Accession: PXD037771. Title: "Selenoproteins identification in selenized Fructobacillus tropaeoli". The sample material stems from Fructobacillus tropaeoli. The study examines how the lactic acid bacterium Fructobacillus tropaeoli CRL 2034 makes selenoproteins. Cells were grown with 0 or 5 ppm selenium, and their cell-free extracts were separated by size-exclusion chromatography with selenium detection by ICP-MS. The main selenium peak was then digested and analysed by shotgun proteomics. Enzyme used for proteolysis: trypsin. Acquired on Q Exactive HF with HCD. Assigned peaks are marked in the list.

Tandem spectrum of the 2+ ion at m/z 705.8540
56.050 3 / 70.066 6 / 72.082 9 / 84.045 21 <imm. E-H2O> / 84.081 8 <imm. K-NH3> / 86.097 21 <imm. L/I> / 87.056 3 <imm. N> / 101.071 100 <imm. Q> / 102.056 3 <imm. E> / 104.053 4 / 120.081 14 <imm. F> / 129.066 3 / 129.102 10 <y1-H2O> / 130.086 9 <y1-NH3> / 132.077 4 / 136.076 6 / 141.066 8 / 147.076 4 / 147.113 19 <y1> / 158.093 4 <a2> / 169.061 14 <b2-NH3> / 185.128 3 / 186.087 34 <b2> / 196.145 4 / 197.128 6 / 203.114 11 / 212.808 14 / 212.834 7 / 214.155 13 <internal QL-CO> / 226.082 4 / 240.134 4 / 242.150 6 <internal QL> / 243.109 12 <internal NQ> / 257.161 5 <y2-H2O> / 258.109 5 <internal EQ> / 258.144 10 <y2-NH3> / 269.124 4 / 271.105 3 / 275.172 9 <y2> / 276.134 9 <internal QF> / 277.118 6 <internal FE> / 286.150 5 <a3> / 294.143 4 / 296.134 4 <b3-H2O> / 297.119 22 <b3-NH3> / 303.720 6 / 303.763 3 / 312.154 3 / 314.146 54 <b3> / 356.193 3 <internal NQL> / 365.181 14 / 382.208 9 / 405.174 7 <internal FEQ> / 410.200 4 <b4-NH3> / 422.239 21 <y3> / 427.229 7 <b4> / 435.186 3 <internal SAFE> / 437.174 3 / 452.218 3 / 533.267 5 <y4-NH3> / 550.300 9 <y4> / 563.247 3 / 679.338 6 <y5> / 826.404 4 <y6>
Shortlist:
1. ANQLSAFEQFQK - confident
Calculated monoisotopic mass: 1409.6939 Da
Precursor error: -0.3 ppm
Matched intensity: 76%
Bond coverage: 9 of 11
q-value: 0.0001
Species: Fructobacillus tropaeoli